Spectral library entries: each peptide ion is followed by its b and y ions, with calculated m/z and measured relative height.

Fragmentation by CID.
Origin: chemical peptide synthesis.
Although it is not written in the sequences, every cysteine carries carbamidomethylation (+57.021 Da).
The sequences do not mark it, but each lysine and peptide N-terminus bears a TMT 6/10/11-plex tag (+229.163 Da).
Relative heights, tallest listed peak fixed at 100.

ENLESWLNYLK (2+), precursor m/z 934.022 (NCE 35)
359.213 23 b1
376.276 67 y1
473.256 35 b2
489.360 44 y2
586.340 35 b3
652.423 46 y3
697.898 1 y9²⁺
715.382 100 b4
766.466 81 y4
802.414 49 b5
879.550 66 y5
988.494 45 b6
1065.629 45 y6
1101.578 56 b7
1152.661 99 y7
1215.621 43 b8
1281.704 46 y8
1378.684 44 b9
1394.788 17 y9
1491.768 56 b10
1508.831 37 y10

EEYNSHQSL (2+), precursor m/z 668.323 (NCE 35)
347.193 2 y3
484.251 2 y4
488.255 3 b2
495.230 15 b6²⁺
559.259 100 b7²⁺
571.283 4 y5
602.775 52 b8²⁺
651.319 12 b3
685.326 1 y6
765.362 4 b4
852.394 10 b5
989.453 18 b6

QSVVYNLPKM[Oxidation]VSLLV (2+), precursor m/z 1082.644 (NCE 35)
358.229 9 b1
445.261 12 b2
544.329 26 b3
643.398 39 b4
744.453 21 b9²⁺
806.461 23 b5
810.983 4 y12²⁺
817.971 23 b10²⁺
867.505 18 b11²⁺
904.034 1 y14²⁺
911.021 52 b12²⁺
920.504 43 b6
967.563 100 b13²⁺
1024.105 83 b14²⁺
1033.588 88 b7
1034.648 34 y7
1130.641 2 b8
1131.701 49 y8
1244.785 9 y9
1358.828 12 y10
1487.899 4 b9
1521.891 16 y11
1620.960 9 y12
1720.028 2 y13
1807.060 4 y14

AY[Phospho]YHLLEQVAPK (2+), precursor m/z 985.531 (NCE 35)
301.207 2 b1
376.276 27 y1
473.328 100 y2
544.366 39 y3
600.289 2 b7²⁺
632.385 1 y9²⁺
643.434 10 y4
664.318 4 b8²⁺
707.300 8 b3
713.916 1 y10²⁺
749.371 4 b10²⁺
771.493 17 y5
797.897 2 b11²⁺
835.431 4 y11²⁺
844.359 15 b4
900.535 22 y6
957.443 42 b5
1013.619 19 y7
1070.527 21 b6
1126.703 11 y8
1199.570 26 b7
1263.762 10 y9
1327.629 14 b8
1426.826 37 y10
1497.734 56 b10
1594.787 4 b11
1669.855 1 y11

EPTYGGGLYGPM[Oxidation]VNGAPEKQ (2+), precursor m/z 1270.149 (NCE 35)
504.334 22 y2
720.377 22 b4
730.430 100 y4
777.398 11 b5
801.467 11 y5
834.419 11 b6
858.488 56 y6
891.441 11 b7
972.531 56 y7
991.996 11 y17²⁺
1004.525 44 b8
1042.520 11 y18²⁺
1071.600 22 y8
1091.046 44 y19²⁺
1167.588 78 b9
1197.114 89 b19²⁺
1218.635 22 y9
1224.610 44 b10
1315.688 22 y10
1372.709 56 y11
1468.698 11 b12
1535.773 33 y12
1567.766 22 b13
1681.809 22 b14
1809.868 67 b16
1819.921 11 y16

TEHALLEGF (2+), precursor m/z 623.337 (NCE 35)
223.108 1 y2
334.682 22 b4²⁺
352.150 3 y3
391.224 44 b5²⁺
393.711 1 y7²⁺
447.766 37 b6²⁺
458.232 12 y8²⁺
460.260 4 b2
465.234 6 y4
512.287 100 b7²⁺
540.798 80 b8²⁺
578.318 4 y5
597.319 9 b3
649.356 1 y6
668.357 12 b4
781.441 28 b5
786.414 1 y7
894.525 20 b6
1023.567 1 b7

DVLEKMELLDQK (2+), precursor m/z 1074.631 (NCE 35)
345.197 8 b1
376.276 9 y1
444.266 7 b2
487.790 20 y6²⁺
504.334 69 y2
557.350 6 b3
587.849 2 b6²⁺
619.361 13 y3
652.370 5 b7²⁺
686.392 11 b4
708.912 3 b8²⁺
731.939 15 y8²⁺
732.445 19 y4
765.454 3 b9²⁺
796.460 7 y9²⁺
822.968 29 b10²⁺
845.529 20 y5
853.002 7 y10²⁺
886.997 16 b11²⁺
902.536 100 y11²⁺
974.572 17 y6
1043.650 22 b5
1105.612 16 y7
1174.691 12 b6
1303.733 25 b7
1416.817 17 b8
1462.870 12 y8
1529.901 15 b9
1591.913 5 y9
1644.928 82 b10
1704.997 4 y10
1772.987 6 b11
1804.065 3 y11